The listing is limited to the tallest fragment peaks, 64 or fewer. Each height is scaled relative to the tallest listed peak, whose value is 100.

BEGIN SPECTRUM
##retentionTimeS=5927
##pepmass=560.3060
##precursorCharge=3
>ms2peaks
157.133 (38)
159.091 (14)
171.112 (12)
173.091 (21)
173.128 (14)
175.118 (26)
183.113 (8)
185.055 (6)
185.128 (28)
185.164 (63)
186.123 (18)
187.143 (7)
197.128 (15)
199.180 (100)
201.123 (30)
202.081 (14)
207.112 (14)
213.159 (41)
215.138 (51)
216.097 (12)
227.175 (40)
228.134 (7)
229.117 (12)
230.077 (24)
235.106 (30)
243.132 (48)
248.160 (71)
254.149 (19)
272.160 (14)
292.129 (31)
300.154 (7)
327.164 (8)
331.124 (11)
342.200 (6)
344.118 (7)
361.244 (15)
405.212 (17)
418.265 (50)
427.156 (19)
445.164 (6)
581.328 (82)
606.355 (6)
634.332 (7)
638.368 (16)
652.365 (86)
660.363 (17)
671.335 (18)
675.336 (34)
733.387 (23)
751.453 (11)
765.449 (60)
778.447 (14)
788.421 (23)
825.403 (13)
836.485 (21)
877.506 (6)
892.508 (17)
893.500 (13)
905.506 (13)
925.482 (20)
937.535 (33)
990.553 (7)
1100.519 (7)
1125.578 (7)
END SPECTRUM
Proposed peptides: {"LINDNTATALAYGITK": "high"}
Molecular formula: C74H123N19O25
Backbone bonds with an ion: 10 of 15
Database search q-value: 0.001
Neutral mass: 1677.896 Da
Order not fixed by the main ion series: N3-T6, T15-K16
Ion assignments:
  157.133 int. AL-CO
  171.112 int. GI
  173.091 int. TA
  185.128 int. AL
  187.143 int. IT-CO
  197.128 int. IT-H2O
  199.180 a2
  201.123 y4-NH3(2+)
  202.081 int. ND-CO
  207.112 int. AY-CO
  215.138 int. IT
  216.097 int. NT
  227.175 b2
  228.134 int. IN
  230.077 int. ND
  235.106 int. AY
  248.160 y2
  254.149 int. GIT-H2O
  272.160 int. GIT
  292.129 int. AYG
  331.124 int. DNT
  344.118 int. NDN
  361.244 y3
  405.212 int. LAYG
  418.265 y4
  445.164 int. NDNT
  581.328 y5
  652.365 y6
  671.335 b6
  765.449 y7
  825.403 b8-H2O
  836.485 y8
  937.535 y9
  990.553 y10-H2O

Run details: Cleaved with trypsin. Fragmentation by HCD; spectra measured on Q Exactive.